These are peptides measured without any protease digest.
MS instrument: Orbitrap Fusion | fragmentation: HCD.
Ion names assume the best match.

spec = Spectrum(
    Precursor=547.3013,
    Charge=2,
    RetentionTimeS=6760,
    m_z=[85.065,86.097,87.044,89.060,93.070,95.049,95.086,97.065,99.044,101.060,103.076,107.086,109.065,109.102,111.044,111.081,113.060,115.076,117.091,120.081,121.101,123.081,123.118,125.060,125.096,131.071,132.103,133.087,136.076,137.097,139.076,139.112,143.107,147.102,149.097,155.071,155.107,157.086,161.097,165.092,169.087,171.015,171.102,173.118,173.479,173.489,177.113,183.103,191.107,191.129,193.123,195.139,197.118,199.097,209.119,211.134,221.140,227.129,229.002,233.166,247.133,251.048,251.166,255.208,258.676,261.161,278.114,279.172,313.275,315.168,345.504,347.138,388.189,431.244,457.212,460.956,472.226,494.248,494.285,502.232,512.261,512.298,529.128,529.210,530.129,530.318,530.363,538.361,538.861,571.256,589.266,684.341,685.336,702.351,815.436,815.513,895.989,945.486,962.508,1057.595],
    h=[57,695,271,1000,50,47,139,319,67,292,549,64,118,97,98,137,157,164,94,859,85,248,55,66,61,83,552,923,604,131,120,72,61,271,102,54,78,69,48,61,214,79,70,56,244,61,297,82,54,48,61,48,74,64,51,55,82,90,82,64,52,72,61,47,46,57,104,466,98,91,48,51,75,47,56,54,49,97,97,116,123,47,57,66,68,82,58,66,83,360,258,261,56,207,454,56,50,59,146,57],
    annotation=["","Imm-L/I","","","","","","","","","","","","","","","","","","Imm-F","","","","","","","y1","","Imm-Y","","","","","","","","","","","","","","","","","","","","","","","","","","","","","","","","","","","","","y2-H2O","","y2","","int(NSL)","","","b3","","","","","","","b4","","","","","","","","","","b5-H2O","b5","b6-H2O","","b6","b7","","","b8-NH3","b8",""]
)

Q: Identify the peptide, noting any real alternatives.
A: [Gln->pyro-Glu]-QLYNSLIFL
Posterior probability: 99%

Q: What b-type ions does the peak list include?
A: b3, b4, b5, b6, b7 and b8.

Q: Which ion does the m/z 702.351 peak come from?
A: Peak at m/z 702.351, assigned b6: the first 6 residues (QLYNSL), charge 1+.

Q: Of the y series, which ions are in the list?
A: y1 and y2.

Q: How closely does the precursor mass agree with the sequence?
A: The theoretical m/z is 547.3001, which gives an error of +2.3 ppm.